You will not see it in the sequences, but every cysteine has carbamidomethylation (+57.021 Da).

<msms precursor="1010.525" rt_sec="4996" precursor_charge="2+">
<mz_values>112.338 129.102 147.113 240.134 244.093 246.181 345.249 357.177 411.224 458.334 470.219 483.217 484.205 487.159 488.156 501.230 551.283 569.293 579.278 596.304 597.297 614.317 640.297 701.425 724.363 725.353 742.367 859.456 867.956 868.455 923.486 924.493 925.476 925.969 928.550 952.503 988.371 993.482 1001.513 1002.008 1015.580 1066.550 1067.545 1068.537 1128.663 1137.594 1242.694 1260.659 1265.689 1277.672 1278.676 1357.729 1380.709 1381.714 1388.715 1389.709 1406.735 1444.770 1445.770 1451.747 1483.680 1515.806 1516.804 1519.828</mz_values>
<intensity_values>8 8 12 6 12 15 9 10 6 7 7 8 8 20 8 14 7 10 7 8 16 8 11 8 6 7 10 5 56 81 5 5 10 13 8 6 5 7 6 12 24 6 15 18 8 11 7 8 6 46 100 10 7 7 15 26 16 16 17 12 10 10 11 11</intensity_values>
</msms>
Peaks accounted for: [(597.297, "y5"), (952.503, "y8"), (1066.550, "y9"), (1137.594, "y10"), (1265.689, "y11"), (1380.709, "y12"), (1451.747, "y13"), (867.956, "y16++"), (925.476, "y17++"), (470.219, "b5"), (569.293, "b6"), (1068.537, "b11"), (579.278, "y5-H2O"), (859.456, "y16-NH3++"), (551.283, "b6-H2O"), (1406.735, "b14-NH3"), (1001.513, "parent-H2O++"), (1002.008, "parent-NH3++"), (357.177, "int. NEL"), (868.455, "y16++ 13C"), (925.969, "y17++ 13C"), (1381.714, "y12 13C")]
Match: AVDPSVADKANELISTYAR (prob. 0.99)
Mods: none
Molecular formula: C87H142N24O31
Intensity explained: 37%
Bonds covered: 10 of 18
Order taken from the database: A1-V2, P4-S5, E12-I14, S15-R19
Further peaks fit a co-eluting peptide: EGGNM(+15.99)ASDNLSNLNELVVK [z=2] - y1 147.113, b3 244.093, y2 246.181, y3 345.249, y4 458.334, y8 928.550, y9 1015.580, y10 1128.663, y12 1357.729, y13 1444.770, y14 1515.806

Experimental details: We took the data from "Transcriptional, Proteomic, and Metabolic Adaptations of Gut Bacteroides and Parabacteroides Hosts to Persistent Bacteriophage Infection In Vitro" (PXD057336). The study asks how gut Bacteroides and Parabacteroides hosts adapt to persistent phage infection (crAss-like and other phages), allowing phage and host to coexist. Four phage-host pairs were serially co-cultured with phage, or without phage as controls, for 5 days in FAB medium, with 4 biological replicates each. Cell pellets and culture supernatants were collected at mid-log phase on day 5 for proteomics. Protease for the digest: trypsin. How were the spectra acquired? On Orbitrap Exploris 480, using HCD.